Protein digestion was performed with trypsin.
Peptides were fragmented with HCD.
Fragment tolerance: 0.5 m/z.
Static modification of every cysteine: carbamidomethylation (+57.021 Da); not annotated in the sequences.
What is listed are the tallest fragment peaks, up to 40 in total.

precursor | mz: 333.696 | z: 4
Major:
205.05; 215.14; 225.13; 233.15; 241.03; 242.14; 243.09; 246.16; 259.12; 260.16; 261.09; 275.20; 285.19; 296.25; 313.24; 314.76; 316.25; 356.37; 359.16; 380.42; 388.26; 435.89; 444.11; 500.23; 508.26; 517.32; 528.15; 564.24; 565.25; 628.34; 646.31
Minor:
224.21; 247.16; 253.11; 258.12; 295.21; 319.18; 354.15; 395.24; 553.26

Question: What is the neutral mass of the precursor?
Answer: 1330.755 Da, from (m/z − 1.00728) × 4.

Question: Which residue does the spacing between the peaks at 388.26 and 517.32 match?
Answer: Measured gap 129.06 versus residue mass 129.04: a match to glutamate (E).

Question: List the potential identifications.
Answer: KIAMEIEELKK
How sure: 0.99

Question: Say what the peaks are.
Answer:
* 225.13 = b(2)-NH3
* 242.14 = b(2)
* 258.12 = y(2)-NH3
* 259.12 = y(4)^2
* 275.20 = y(2)
* 285.19 = a(3)
* 295.21 = b(3)-H2O
* 313.24 = b(3)
* 380.42 = y(6)^2
* 388.26 = y(3)
* 517.32 = y(4)
* 646.31 = y(5)

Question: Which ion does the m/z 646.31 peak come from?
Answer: The peak at m/z 646.31 comes from y(5), that is, the last 5 residues (EELKK), charge 1+.